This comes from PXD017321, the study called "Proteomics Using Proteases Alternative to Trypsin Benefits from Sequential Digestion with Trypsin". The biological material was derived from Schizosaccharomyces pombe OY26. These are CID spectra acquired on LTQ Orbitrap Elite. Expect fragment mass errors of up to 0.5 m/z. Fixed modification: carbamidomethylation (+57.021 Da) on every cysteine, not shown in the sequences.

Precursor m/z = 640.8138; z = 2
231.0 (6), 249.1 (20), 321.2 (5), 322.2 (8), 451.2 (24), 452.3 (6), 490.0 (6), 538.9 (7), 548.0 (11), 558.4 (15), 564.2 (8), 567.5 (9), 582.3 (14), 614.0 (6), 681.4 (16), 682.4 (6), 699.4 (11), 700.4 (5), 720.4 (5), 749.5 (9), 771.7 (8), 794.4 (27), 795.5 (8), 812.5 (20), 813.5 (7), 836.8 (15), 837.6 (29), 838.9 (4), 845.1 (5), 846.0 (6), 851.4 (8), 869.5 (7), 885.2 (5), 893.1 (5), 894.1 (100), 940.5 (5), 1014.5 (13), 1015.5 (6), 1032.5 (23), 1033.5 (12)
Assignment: EGPMKGVLGYTE 99%
Elemental formula: C56H89N13O19S
Monoisotopic mass: 1279.6118 Da
Intensity explained: 51%
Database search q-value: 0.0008
Neutral mass: 1279.613 Da
Order taken from the database: E1-G2, P3-G6, T11-E12
Peak annotations:
mz,ion
231.0,y2-H2O+
249.1,y2+
451.2,y4-H2O+
452.3,y4-H2O+ iso1
538.9,y10-H2O++
548.0,y10++
564.2,y5-H2O+
567.5,b11++ or y11-H2O++
582.3,y5+
681.4,y6+
699.4,b7+
700.4,b7+ iso1
720.4,y7-H2O+
794.4,b8-H2O+
812.5,b8+
813.5,b8+ iso1
851.4,b9-H2O+
869.5,b9+
1014.5,b10-H2O+
1032.5,b10+
1033.5,b10+ iso1